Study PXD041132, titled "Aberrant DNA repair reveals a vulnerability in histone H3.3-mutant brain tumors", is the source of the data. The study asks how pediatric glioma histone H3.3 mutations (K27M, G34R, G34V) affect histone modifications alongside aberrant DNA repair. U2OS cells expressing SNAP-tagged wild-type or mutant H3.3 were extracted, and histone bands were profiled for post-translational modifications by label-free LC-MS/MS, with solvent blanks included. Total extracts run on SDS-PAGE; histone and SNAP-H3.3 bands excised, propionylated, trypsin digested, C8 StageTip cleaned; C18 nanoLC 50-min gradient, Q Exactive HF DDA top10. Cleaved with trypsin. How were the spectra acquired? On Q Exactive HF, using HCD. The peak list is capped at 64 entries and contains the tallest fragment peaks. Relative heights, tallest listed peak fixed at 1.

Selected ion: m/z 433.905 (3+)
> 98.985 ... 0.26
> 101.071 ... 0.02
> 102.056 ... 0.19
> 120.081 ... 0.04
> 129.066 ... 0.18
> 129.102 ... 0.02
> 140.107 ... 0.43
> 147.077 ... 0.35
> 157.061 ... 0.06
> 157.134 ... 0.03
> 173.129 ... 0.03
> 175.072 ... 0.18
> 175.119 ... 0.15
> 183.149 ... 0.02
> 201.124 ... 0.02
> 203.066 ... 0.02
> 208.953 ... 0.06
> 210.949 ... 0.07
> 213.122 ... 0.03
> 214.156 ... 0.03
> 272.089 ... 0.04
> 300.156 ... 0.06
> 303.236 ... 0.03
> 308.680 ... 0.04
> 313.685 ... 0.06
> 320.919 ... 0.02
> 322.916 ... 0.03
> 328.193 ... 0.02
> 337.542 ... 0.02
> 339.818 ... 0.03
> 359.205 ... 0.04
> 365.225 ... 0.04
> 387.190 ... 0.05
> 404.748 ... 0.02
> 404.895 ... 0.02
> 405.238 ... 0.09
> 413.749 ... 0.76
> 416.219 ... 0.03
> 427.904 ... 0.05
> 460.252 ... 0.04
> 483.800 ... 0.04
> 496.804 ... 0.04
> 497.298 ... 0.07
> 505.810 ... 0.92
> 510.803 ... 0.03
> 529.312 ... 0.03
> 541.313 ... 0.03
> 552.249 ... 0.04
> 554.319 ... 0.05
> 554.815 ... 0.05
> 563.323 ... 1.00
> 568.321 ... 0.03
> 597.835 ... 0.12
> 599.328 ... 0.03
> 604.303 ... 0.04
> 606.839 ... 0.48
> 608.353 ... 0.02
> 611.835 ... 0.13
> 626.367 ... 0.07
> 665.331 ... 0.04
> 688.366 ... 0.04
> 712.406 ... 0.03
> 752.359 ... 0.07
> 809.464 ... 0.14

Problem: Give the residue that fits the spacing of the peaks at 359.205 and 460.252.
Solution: They sit 101.047 apart, and that matches threonine (T) (residue mass 101.048).

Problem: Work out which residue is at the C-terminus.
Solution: R = arginine.

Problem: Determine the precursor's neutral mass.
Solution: Subtract 1.00728 from the m/z and multiply the result by 3: 1298.693 Da.

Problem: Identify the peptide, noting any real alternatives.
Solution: SSDK[Propionyl]PIRTPSR
Confidence: probable, 90%
Lower-ranked matches: none

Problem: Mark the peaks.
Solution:
| m/z | ion |
|---|---|
| 147.077 | a2 |
| 157.061 | b2-H2O |
| 175.072 | b2 |
| 175.119 | y1 |
| 203.066 | int. SD |
| 272.089 | b3-H2O |
| 300.156 | int. DK[Propionyl] |
| 308.680 | y5(2+) |
| 337.542 | y8(3+) |
| 359.205 | y3 |
| 365.225 | y6(2+) |
| 387.190 | int. SDK[Propionyl] |
| 404.748 | y7-H2O(2+) |
| 404.895 | y10(3+) |
| 405.238 | y7-NH3(2+) |
| 413.749 | y7(2+) |
| 427.904 | precursor-H2O(3+) |
| 460.252 | y4 |
| 496.804 | y8-H2O(2+) |
| 497.298 | y8-NH3(2+) |
| 505.810 | y8(2+) |
| 554.319 | y9-H2O(2+) |
| 554.815 | y9-NH3(2+) |
| 563.323 | y9(2+) |
| 597.835 | y10-H2O(2+) |
| 599.328 | y5-NH3 |
| 606.839 | y10(2+) |
| 712.406 | y6-NH3 |
| 809.464 | y7-NH3 |